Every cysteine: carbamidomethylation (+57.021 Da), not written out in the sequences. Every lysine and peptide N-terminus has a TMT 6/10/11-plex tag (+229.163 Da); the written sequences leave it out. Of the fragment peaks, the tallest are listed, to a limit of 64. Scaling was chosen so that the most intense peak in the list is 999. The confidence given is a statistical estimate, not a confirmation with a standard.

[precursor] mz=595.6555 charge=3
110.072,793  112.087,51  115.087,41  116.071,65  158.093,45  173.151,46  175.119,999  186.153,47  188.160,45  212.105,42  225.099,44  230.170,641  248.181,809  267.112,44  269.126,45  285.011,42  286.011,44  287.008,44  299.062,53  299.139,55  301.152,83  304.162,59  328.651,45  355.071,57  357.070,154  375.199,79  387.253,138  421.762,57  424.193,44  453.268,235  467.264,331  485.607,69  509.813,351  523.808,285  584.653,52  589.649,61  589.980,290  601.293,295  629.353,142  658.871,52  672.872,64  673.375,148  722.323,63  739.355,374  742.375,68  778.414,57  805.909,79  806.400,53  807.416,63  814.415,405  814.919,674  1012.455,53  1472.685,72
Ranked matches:
* GKECIPNSHER: 0.99
Formula: C69[13C]8H127N21[15N]2O23S
Calculated monoisotopic mass: 1783.9405 Da
Precursor error: +2.3 ppm
Intensity explained: 51%
Bond coverage: 7 of 10
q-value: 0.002
Protein: Serotransferrin (TF, A0ABI7XZV6)
Protein's organism: Felis catus
Neutral mass: 1783.945 Da
Specificity: one end was not made by the enzyme
Peak assignments:
175.119  y(1)
304.162  y(2)
739.355  y(6)
1012.455  y(8)
387.253  b(3) 2+
467.264  b(4) 2+
523.808  b(5) 2+
629.353  b(7) 2+
672.872  b(8) 2+
805.909  b(10) 2+
158.093  y(1)-NH3
424.193  y(3)-NH3
212.105  y(3)-H2O 2+
722.323  y(6)-NH3
589.649  p-H2O 3+
589.980  p-NH3 3+
225.099  internal-SH
267.112  internal-HE
110.072  immonium H
112.087  immonium R-NH3
230.170  whole tag

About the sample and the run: The sample was prepared from Felis catus. Enzymatic digestion was performed using trypsin. Tandem mass spectra were obtained on Q Exactive.